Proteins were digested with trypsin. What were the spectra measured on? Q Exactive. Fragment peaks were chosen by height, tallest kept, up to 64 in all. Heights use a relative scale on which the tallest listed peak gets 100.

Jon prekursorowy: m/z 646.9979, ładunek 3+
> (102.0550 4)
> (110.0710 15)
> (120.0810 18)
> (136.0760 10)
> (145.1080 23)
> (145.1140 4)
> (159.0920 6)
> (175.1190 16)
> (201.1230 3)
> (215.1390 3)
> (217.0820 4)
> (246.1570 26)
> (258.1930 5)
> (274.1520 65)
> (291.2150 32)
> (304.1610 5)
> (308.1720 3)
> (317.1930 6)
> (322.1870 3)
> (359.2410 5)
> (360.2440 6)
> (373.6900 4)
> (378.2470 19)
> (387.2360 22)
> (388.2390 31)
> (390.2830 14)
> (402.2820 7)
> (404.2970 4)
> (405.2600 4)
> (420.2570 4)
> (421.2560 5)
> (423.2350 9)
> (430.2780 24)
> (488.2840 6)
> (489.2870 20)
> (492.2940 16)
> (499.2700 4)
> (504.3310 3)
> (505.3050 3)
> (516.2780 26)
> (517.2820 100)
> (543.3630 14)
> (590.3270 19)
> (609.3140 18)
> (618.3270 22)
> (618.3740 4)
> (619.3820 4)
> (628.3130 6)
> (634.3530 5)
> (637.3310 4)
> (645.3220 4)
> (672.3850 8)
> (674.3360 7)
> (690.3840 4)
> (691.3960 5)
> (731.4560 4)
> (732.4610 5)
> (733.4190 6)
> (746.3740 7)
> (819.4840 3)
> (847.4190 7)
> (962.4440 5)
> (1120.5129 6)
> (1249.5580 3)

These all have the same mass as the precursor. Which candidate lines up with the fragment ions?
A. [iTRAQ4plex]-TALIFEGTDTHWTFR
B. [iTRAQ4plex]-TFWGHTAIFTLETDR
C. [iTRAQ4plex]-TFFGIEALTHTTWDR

A

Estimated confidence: 99%
Peaks accounted for:
ion	m/z
E immonium	102.0550
H immonium	110.0710
F immonium	120.0810
whole tag	145.1080
W immonium	159.0920
y1	175.1190
b1	246.1570
b2	317.1930
y2	322.1870
y5²⁺	373.6900
a3	402.2820
y3	423.2350
b3	430.2780
b4	543.3630
y4	609.3140
y5	746.3740
y6	847.4190
y7	962.4440
y9	1120.5129
y10	1249.5580